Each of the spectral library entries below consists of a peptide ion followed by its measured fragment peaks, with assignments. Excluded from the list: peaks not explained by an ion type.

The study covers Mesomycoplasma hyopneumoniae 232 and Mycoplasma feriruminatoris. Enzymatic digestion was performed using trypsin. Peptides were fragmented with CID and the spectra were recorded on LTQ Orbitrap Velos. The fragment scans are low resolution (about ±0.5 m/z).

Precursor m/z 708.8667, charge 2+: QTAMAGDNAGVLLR
212.15 3 b2-H2O
283.16 9 b3-H2O
288.21 7 y2
301.20 5 b3
401.33 34 y3
402.36 4 y3 isotope
414.23 10 b4-H2O
415.18 18 b4-NH3
416.13 2 b4-NH3 isotope
432.29 4 b4
485.25 14 b5-H2O
486.22 16 b5-NH3
500.46 7 y4
503.40 3 b5
542.36 4 b6-H2O
543.29 5 b6-NH3
544.31 3 b6-NH3 isotope
557.43 36 y5
558.55 9 y5 isotope
628.38 15 y6
629.40 6 y6 isotope
657.34 20 b7-H2O
675.34 4 b7
742.48 41 y7
743.49 16 y7 isotope
772.32 4 b8-NH3
843.37 20 b9-NH3
844.41 4 b9-NH3 isotope
857.55 19 y8
858.61 9 y8 isotope
860.48 2 b9
896.62 2 y9-H2O
897.53 6 y9-NH3
900.43 6 b10-NH3
914.57 100 y9
915.55 37 y9 isotope
985.59 59 y10
986.60 33 y10 isotope
998.39 8 b11-H2O
999.49 10 b11-NH3
1000.62 3 b11-NH3 isotope
1111.60 5 b12-H2O
1116.70 17 y11
1117.69 10 y11 isotope
1187.68 23 y12
1188.71 13 y12 isotope
Confidence: high, 99%